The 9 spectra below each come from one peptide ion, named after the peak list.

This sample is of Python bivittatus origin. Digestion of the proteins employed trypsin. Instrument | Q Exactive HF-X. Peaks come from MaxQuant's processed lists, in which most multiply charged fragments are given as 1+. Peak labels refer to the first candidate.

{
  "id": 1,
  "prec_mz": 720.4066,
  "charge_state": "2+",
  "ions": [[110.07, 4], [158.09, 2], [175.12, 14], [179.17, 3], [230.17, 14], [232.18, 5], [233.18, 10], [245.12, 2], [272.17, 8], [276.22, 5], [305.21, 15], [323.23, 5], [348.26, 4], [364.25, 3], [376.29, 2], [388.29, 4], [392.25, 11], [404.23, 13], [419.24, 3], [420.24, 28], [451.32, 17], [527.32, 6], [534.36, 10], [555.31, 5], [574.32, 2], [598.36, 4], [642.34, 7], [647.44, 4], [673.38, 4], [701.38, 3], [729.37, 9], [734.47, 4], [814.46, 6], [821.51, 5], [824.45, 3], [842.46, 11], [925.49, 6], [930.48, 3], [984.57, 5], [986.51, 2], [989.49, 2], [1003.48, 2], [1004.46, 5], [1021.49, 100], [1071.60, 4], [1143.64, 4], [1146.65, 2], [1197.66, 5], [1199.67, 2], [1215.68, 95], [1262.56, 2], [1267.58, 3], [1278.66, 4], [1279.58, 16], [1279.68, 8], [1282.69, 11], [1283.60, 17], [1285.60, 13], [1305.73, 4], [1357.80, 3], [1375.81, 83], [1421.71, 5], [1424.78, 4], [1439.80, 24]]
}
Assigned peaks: y1+ 451.32, y2+ 598.36, b1+ 392.25, b2+ 555.31, b3+ 642.34, b4+ 729.37, b5+ 842.46, b6+ 989.49, y2-CH4SO+ 534.36, y3-CH4SO+ 647.44, y4-CH4SO+ 734.47, y5-CH4SO+ 821.51, y6-CH4SO+ 984.57, b5-H2O+ 824.45, b6-CH4SO+ 925.49, a1+ 364.25, a2+ 527.32, a4+ 701.38, a5+ 814.46, prec+ 1439.80, intact tag 305.21
Interpretation: [TMTpro]-SYSSLM[Oxidation]K[TMTpro]
Confidence: good, 90%
Lower-ranked matches: nothing close
Monoisotopic mass: 1438.7987 Da
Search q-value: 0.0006
Organism: Python bivittatus
Observed mass: 1438.799 Da

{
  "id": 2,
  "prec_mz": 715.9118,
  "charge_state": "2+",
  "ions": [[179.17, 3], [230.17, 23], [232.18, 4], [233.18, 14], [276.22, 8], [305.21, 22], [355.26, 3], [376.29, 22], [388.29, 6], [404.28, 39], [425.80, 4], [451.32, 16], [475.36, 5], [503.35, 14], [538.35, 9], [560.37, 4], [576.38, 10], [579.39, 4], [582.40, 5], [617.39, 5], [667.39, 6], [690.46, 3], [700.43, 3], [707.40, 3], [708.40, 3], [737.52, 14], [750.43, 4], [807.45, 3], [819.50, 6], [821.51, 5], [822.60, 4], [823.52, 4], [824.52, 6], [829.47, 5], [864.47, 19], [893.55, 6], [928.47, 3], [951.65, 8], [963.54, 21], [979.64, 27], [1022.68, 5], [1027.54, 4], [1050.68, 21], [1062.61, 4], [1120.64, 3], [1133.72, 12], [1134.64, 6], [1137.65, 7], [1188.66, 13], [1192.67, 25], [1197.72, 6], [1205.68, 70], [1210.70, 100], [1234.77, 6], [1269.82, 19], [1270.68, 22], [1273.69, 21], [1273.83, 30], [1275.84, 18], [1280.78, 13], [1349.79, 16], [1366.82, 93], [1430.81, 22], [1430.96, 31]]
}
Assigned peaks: y1+ 451.32, y2+ 538.35, y3+ 667.39, y6+ 928.47, y7+ 1027.54, b1+ 404.28, b2+ 503.35, b3+ 560.37, b4+ 617.39, y4-CH4SO+ 750.43, y5-CH4SO+ 807.45, y6-CH4SO+ 864.47, y7-CH4SO+ 963.54, b5-CH4SO+ 700.43, b6-CH4SO+ 829.47, a1+ 376.29, a2+ 475.36, prec-NH3++ 707.40, prec+ 1430.81, intact tag 305.21
Interpretation: [TMTpro]-VVGGM[Oxidation]ESK[TMTpro]
Confidence: good, 90%
Lower-ranked matches: nothing close
Monoisotopic mass: 1429.8096 Da
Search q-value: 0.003
Organism: Python bivittatus
Observed mass: 1429.809 Da

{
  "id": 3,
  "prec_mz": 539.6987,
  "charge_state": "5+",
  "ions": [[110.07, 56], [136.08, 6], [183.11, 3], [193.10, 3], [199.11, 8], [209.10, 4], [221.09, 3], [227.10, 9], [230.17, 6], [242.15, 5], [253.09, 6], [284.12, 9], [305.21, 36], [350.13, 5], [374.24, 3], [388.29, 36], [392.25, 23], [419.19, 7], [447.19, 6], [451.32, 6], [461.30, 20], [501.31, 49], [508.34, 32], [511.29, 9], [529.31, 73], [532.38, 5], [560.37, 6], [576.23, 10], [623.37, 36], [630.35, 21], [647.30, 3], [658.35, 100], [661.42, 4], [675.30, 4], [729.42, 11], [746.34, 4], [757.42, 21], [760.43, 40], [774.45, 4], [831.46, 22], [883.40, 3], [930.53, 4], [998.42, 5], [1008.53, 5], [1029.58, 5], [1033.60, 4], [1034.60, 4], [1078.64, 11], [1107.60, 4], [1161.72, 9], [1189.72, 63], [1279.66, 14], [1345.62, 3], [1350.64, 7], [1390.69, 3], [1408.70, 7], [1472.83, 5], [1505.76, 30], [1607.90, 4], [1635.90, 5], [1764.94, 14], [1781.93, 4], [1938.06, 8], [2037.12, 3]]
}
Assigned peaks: y1+ 451.32, y2+ 508.34, y3+ 623.37, y4+ 760.43, y5+ 831.46, y6+ 930.53, y9+ 1279.66, y10+ 1408.70, y11+ 1505.76, y12+ 1938.06, y13+ 2037.12, b1+ 392.25, b2+ 529.31, b3+ 658.35, b4+ 757.42, b5+ 1189.72, b8+ 1472.83, b9+ 1635.90, b10+ 1764.94, y10-H2O+ 1390.69, b2-H2O+ 511.29, a2+ 501.31, a3+ 630.35, a4+ 729.42, a5+ 1161.72, a9+ 1607.90, GY-CO internal 193.10, PE-CO internal 199.11, AH internal 209.10, GY internal 221.09, PE internal 227.10, HD internal 253.09, PEG internal 284.12, EGY internal 350.13, PEGY internal 447.19, VK[TMTpro] internal 532.38, PEGYE internal 576.23, EVK[TMTpro] internal 661.42, PEGYEV internal 675.30, immonium H 110.07, immonium Y 136.08, intact tag 305.21
Interpretation: [TMTpro]-SHEVK[TMTpro]PEGYEVAHDGK[TMTpro]
Confidence: firm, 99%
Lower-ranked matches: nothing close
Monoisotopic mass: 2693.4595 Da
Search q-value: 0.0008
Organism: Python bivittatus
Observed mass: 2693.457 Da

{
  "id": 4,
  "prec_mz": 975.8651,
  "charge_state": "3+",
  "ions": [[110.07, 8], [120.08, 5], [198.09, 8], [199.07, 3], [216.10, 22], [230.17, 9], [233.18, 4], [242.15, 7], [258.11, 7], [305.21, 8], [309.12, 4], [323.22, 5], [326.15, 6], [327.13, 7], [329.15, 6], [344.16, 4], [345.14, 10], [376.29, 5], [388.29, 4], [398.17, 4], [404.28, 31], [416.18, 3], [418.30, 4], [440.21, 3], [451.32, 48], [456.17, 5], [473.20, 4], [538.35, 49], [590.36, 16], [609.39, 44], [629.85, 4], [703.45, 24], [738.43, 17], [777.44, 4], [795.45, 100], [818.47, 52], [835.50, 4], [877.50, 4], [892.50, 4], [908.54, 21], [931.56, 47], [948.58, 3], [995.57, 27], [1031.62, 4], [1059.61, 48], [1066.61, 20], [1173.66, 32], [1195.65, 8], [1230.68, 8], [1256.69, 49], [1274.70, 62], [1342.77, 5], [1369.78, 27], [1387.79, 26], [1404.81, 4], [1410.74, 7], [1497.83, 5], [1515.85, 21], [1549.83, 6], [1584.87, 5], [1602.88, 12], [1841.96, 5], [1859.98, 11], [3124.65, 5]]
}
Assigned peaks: y1+ 451.32, y2+ 538.35, y3+ 609.39, y4+ 738.43, y5+ 795.45, y6+ 908.54, y7+ 995.57, y8+ 1066.61, y9+ 1195.65, y11+ 1410.74, b1+ 404.28, b2+ 590.36, b3+ 703.45, b4+ 818.47, b5+ 931.56, b6+ 1059.61, b7+ 1173.66, b8+ 1274.70, b9+ 1387.79, b10+ 1515.85, b11+ 1602.88, b13+ 1859.98, y5-H2O+ 777.44, b8-H2O+ 1256.69, b9-H2O+ 1369.78, b10-H2O+ 1497.83, b11-H2O+ 1584.87, b13-H2O+ 1841.96, a1+ 376.29, a6+ 1031.62, NT-H2O internal 198.09, NT internal 216.10, LQ internal 242.15, QE internal 258.11, QNT-H2O internal 326.15, SQE-H2O internal 327.13, QEA internal 329.15, QNT internal 344.16, SQE internal 345.14, SQEA internal 416.18, QSQE internal 473.20, intact tag 305.21
Interpretation: [TMTpro]-VWLDLQNTLQSQEASLGEASK[TMTpro]
Confidence: firm, 99%
Lower-ranked matches: nothing close
Monoisotopic mass: 2924.5740 Da
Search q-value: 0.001
Organism: Python bivittatus
Observed mass: 2924.573 Da

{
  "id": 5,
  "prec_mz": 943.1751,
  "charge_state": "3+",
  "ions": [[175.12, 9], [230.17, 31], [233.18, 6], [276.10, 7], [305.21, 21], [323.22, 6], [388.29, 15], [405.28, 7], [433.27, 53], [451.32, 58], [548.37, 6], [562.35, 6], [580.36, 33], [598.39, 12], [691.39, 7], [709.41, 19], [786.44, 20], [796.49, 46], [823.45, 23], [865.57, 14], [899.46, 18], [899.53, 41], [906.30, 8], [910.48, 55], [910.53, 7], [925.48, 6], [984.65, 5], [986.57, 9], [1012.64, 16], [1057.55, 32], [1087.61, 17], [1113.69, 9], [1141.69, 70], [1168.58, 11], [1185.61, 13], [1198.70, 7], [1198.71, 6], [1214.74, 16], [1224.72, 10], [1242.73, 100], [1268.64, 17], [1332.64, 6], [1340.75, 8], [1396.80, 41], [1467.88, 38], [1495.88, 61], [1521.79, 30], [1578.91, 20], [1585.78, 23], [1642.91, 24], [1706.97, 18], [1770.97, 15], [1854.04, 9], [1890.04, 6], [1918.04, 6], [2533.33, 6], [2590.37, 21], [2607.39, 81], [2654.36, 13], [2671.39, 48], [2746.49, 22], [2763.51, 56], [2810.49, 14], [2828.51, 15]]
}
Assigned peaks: y1+ 451.32, y2+ 580.36, y3+ 709.41, y4+ 823.45, y5+ 910.48, y6+ 1057.55, y7+ 1185.61, y8+ 1332.64, y11+ 1585.78, b1+ 433.27, b2+ 865.57, b3+ 1012.64, b4+ 1141.69, b5+ 1242.73, b7+ 1396.80, b8+ 1495.88, b9+ 1642.91, b10+ 1770.97, b11+ 1918.04, y2-H2O+ 562.35, y3-H2O+ 691.39, y7-NH3+ 1168.58, y8-CH4SO+ 1268.64, y11-CH4SO+ 1521.79, b5-H2O+ 1224.72, b9-CH4SO+ 1578.91, b10-CH4SO+ 1706.97, b11-CH4SO+ 1854.04, a1+ 405.28, a3+ 984.65, a4+ 1113.69, a5+ 1214.74, a8+ 1467.88, a11+ 1890.04, M[Oxidation]Q internal 276.10, intact tag 305.21
Interpretation: [TMTpro]-QK[TMTpro]FETPGVM[Oxidation]QFSNEEK[TMTpro]
Confidence: firm, 99%
Lower-ranked matches: nothing close
Monoisotopic mass: 2826.5044 Da
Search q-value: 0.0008
Organism: Python bivittatus
Observed mass: 2826.503 Da

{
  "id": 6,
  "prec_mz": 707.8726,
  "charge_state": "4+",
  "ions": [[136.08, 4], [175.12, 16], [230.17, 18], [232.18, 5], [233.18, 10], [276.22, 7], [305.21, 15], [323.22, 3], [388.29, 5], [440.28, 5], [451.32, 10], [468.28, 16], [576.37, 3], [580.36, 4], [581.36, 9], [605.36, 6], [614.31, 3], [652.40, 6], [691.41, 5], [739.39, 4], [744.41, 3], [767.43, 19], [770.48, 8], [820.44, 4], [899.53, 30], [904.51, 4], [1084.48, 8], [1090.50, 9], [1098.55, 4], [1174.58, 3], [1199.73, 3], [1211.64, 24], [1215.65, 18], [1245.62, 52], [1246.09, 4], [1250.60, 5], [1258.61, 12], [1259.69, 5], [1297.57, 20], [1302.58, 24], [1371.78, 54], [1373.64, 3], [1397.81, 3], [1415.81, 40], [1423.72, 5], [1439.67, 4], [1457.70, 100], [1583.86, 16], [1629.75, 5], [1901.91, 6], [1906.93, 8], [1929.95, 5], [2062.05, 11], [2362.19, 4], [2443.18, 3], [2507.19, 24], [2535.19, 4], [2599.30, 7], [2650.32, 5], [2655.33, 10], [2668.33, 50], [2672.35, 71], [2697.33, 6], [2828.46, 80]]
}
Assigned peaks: y1+ 175.12, y3+ 770.48, y4+ 899.53, y6+ 1174.58, y7+ 1245.62, y9+ 1457.70, y11+ 1629.75, y12+ 2062.05, b1+ 468.28, b2+ 581.36, b3+ 652.40, b4+ 767.43, b5+ 1199.73, b7+ 1371.78, b9+ 1583.86, b12+ 1929.95, y7-H2O++ 614.31, a1+ 440.28, prec+ 2828.46, DK[TMTpro]G internal 605.36, immonium Y 136.08, intact tag 305.21
Interpretation: [TMTpro]-YLADK[TMTpro]GDPDAC[Carbamidomethyl]DEYK[TMTpro]R
Confidence: firm, 99%
Lower-ranked matches: nothing close
Monoisotopic mass: 2827.4632 Da
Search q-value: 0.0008
Organism: Python bivittatus
Observed mass: 2827.461 Da

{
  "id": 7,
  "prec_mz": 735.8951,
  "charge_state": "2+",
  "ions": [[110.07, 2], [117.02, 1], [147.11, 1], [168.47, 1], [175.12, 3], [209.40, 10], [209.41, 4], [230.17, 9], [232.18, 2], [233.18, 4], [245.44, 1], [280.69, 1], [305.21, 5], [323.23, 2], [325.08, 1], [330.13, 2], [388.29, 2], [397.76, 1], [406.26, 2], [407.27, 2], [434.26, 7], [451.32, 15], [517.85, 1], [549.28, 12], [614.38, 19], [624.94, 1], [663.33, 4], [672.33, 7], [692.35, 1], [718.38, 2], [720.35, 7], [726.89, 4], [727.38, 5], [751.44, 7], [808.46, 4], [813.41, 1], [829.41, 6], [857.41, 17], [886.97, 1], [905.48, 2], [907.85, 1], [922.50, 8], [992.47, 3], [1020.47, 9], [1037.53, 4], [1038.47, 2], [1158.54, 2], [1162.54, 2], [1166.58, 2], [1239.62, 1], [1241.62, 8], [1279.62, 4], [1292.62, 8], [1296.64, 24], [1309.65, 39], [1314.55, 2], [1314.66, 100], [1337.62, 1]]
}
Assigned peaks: y1+ 451.32, y2+ 614.38, y3+ 751.44, y4+ 808.46, y5+ 922.50, y6+ 1037.53, b1+ 434.26, b2+ 549.28, b3+ 663.33, b4+ 720.35, b5+ 857.41, b6+ 1020.47, y5-NH3+ 905.48, a1+ 406.26, a4+ 692.35, a5+ 829.41, a6+ 992.47, prec-H2O++ 726.89, prec-NH3++ 727.38, immonium H 110.07, intact tag 305.21
Interpretation: [TMTpro]-EDNGHYK[TMTpro]
Confidence: firm, 99%
Lower-ranked matches: nothing close
Monoisotopic mass: 1469.7760 Da
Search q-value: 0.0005
Organism: Python bivittatus
Observed mass: 1469.776 Da

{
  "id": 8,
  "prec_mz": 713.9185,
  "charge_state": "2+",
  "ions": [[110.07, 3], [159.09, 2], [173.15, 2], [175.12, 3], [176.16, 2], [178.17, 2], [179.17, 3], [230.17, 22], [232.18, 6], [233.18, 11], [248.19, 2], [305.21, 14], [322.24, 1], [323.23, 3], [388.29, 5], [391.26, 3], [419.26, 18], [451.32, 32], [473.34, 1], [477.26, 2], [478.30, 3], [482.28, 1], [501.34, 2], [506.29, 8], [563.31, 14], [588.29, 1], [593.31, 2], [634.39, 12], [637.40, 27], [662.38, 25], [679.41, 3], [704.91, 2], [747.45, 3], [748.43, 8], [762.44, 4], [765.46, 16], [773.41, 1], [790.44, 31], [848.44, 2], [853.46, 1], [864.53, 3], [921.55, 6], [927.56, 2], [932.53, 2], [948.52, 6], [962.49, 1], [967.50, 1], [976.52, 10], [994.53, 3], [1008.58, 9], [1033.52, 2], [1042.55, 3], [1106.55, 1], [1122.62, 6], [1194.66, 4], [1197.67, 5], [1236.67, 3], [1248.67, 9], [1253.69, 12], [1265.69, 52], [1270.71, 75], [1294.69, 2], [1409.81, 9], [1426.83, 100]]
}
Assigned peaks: y1+ 451.32, y2+ 637.40, y3+ 765.46, y4+ 864.53, y5+ 921.55, y6+ 1008.58, b1+ 419.26, b2+ 506.29, b3+ 563.31, b4+ 662.38, b5+ 790.44, b6+ 976.52, y3-H2O+ 747.45, y3-NH3+ 748.43, b5-NH3+ 773.41, a1+ 391.26, a2+ 478.30, a4+ 634.39, a5+ 762.44, a6+ 948.52, prec-H2O++ 704.91, prec+ 1426.83, immonium W 159.09, intact tag 305.21
Interpretation: [TMTpro]-NSGVQWK[TMTpro]
Confidence: firm, 99%
Lower-ranked matches: nothing close
Monoisotopic mass: 1425.8225 Da
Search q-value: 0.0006
Organism: Python bivittatus
Observed mass: 1425.822 Da

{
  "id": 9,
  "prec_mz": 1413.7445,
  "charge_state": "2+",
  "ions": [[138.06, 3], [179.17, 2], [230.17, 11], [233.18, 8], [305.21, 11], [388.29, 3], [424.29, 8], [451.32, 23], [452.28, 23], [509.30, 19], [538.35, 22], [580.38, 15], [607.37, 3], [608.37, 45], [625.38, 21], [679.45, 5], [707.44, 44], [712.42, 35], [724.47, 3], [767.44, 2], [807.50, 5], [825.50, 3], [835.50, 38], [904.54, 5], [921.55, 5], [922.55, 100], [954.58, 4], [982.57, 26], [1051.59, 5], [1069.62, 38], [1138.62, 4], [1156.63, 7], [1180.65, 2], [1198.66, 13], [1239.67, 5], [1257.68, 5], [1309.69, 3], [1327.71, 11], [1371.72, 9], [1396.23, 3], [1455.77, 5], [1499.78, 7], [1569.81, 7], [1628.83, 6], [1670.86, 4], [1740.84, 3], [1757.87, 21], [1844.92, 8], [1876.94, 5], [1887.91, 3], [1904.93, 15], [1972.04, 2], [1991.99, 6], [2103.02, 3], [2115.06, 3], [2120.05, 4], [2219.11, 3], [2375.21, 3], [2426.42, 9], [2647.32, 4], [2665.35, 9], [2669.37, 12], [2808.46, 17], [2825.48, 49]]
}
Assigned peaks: y1+ 451.32, y2+ 538.35, y3+ 625.38, y4+ 712.42, y5+ 825.50, y6+ 922.55, y8+ 1198.66, y9+ 1327.71, y10+ 1455.77, y11+ 1569.81, y12+ 1670.86, y14+ 1844.92, y15+ 1991.99, y16+ 2120.05, y17+ 2219.11, y19+ 2375.21, b1+ 452.28, b2+ 509.30, b3+ 608.37, b4+ 707.44, b5+ 835.50, b6+ 982.57, b8+ 1156.63, b9+ 1257.68, b10+ 1371.72, b11+ 1499.78, b12+ 1628.83, b13+ 1757.87, b14+ 1904.93, b16+ 2115.06, y3-H2O+ 607.37, y6-H2O+ 904.54, y8-H2O+ 1180.65, y9-H2O+ 1309.69, y16-NH3+ 2103.02, b7-H2O+ 1051.59, b8-H2O+ 1138.62, b9-H2O+ 1239.67, b13-NH3+ 1740.84, b14-NH3+ 1887.91, a1+ 424.29, a3+ 580.38, a4+ 679.45, a5+ 807.50, a6+ 954.58, a14+ 1876.94, intact tag 305.21
Interpretation: [TMTpro]-FGVVQFSSTNQEEFPLSSSK[TMTpro]
Confidence: firm, 99%
Lower-ranked matches: nothing close
Monoisotopic mass: 2825.4733 Da
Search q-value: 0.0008
Organism: Python bivittatus
Observed mass: 2825.474 Da